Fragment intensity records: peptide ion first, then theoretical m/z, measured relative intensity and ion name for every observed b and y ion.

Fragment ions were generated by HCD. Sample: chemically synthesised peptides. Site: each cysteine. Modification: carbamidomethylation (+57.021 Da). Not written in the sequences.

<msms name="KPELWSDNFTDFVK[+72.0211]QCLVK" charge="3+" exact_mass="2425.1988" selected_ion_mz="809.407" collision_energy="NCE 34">
<productMz>147.113 226.155 246.181 355.198 359.265 468.282 559.269 609.793 654.361 740.841 741.393 856.420 970.463 1117.531 1333.606 1480.674 1579.743</productMz>
<height>100 21 54 18 23 29 16 8 40 8 16 42 95 40 58 14 22</height>
<ann>"y1" "b2" "y2" "b3" "y3" "b4" "b9++" "b10++" "b5" "b12++" "b6" "b7" "b8" "b9" "b11" "b12" "b13"</ann>
</msms>

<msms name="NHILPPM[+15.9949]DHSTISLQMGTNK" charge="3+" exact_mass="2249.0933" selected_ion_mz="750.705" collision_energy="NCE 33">
<productMz>147.113 252.109 261.156 362.203 365.193 419.225 478.277 536.256 550.265 658.835 678.324 716.348 730.354 838.393 878.440 886.919 934.445 943.461 991.524 1092.572 1179.604 1316.663 1431.690 1675.778</productMz>
<height>14 100 13 3 64 15 20 3 15 2 7 2 3 7 22 63 2 16 7 9 15 6 4 5</height>
<ann>"y1" "b2" "y2" "y3" "b3" "y4" "b4" "b9++" "y5" "y12++" "y6" "y13++" "b13++" "y15++" "y8" "y16++" "b8" "y17++" "y9" "y10" "y11" "y12" "y13" "y15"</ann>
</msms>

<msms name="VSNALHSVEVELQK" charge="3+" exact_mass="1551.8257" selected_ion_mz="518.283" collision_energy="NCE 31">
<productMz>147.113 187.108 275.171 301.151 311.669 373.208 388.255 469.241 517.298 534.788 583.296 591.330 616.366 622.331 626.848 683.870 709.363 727.386 745.409 808.431 844.477 931.509 937.474 1036.542 1068.568 1181.652</productMz>
<height>71 82 25 6 1 12 17 3 11 29 1 15 9 1 6 14 7 100 20 2 11 34 1 3 22 1</height>
<ann>"y1" "b2" "y2" "b3" "b6++" "y6++" "y3" "b9++" "y4" "y9++" "b11++" "y10++" "y5" "b6" "y11++" "y12++" "b7" "y13++" "y6" "b8" "y7" "y8" "b9" "b10" "y9" "y10"</ann>
</msms>

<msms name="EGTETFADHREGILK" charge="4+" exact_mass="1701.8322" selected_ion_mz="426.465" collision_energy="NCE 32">
<productMz>147.113 187.071 187.144 260.197 284.840 288.119 346.861 358.227 373.281 395.884 417.162 426.756 429.567 430.302 484.270 506.263 518.209 519.788 559.345 572.755 593.322 643.846 665.278 708.367 715.446 852.505 967.532 1038.569</productMz>
<height>38 4 1 7 11 3 5 1 1 7 1 100 10 3 20 6 1 29 2 2 22 7 1 3 1 1 1 1</height>
<ann>"y1" "b2" "y3++" "y2" "y7+++" "b3" "y9+++" "y6++" "y3" "y10+++" "b4" "y7++" "y11+++" "y4" "y8++" "y13+++" "b5" "y9++" "y5" "b10++" "y10++" "y11++" "b6" "y12++" "y6" "y7" "y8" "y9"</ann>
</msms>

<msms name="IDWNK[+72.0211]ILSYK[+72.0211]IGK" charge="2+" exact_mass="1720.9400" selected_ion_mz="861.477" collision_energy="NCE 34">
<productMz>147.113 204.134 229.118 317.218 415.198 517.334 529.241 747.422 767.430 880.514 993.598 1193.714</productMz>
<height>27 28 16 21 10 14 6 100 11 23 15 7</height>
<ann>"y1" "y2" "b2" "y3" "b3" "y4" "b4" "y11++" "y6" "y7" "y8" "y9"</ann>
</msms>

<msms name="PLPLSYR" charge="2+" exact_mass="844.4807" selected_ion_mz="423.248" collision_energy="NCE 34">
<productMz>175.119 211.144 318.179 338.182 425.214 538.298 635.351 748.435</productMz>
<height>17 17 13 5 22 21 100 6</height>
<ann>"y1" "b2" "y5++" "y2" "y3" "y4" "y5" "y6"</ann>
</msms>